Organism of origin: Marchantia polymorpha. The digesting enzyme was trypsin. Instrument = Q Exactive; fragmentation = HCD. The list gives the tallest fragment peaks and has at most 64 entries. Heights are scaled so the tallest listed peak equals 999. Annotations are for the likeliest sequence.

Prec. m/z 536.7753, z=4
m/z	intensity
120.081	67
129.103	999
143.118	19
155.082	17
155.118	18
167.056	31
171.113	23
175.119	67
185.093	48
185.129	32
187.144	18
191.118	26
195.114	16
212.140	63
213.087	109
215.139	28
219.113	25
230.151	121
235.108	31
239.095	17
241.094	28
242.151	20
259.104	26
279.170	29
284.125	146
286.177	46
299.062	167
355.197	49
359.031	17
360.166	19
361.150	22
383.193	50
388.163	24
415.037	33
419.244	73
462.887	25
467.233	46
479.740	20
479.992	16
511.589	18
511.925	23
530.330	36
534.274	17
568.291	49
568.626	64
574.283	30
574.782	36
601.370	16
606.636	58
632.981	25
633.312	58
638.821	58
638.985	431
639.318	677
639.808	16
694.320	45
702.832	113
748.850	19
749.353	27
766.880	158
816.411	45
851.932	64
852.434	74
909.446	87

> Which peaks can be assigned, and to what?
{"175.119": "y1", "419.244": "y3", "534.274": "y4", "467.233": "y7++", "574.283": "y9++", "383.193": "y9+++", "702.832": "y11++", "766.880": "y12++", "511.589": "y12+++", "816.411": "y13++", "851.932": "y14++", "568.291": "y14+++", "909.446": "y15++", "606.636": "y15+++", "638.985": "y16+++", "230.151": "b2", "694.320": "y11-NH3++", "212.140": "b2-H2O", "284.125": "internal PDA", "511.925": "y12+++ M+1", "568.626": "y14+++ M+1", "574.782": "y9++ M+1", "639.318": "y16+++ M+1", "852.434": "y14++ M+1"}

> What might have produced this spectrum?
TKPDAVKQEVDRNEDMIR [very strong]